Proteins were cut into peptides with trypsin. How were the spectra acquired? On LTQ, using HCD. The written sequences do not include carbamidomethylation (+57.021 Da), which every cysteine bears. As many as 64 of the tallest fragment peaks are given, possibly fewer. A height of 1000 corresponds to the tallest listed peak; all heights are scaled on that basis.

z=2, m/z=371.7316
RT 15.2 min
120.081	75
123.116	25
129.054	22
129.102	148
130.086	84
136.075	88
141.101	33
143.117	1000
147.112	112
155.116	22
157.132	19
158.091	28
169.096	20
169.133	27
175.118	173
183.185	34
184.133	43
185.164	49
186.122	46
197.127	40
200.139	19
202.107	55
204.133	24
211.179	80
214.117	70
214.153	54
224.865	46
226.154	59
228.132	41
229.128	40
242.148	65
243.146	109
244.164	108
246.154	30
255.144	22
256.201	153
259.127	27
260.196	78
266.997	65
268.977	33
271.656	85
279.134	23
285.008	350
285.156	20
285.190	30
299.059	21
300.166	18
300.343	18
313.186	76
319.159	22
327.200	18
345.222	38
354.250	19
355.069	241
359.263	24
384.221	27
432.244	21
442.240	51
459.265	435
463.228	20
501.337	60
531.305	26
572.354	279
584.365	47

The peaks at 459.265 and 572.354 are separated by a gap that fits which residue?
The residue matching the gap of 113.089 is leucine or isoleucine (L/I), residue mass 113.084.

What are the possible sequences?
- LGLNVAR, 95%

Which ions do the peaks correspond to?
143.117 a2
158.091 y1-NH3
175.118 y1
186.122 internal-NV-CO
200.139 internal-LN-CO
214.117 internal-NV
228.132 internal-LN
229.128 y2-NH3
246.154 y2
256.201 a3
285.156 internal-GLN
327.200 internal-LNV
345.222 y3
384.221 internal-GLNV
442.240 y4-NH3
459.265 y4
572.354 y5

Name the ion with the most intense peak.
The peak at m/z 143.117 is a2: the first 2 residues (LG), charge 1+, minus CO.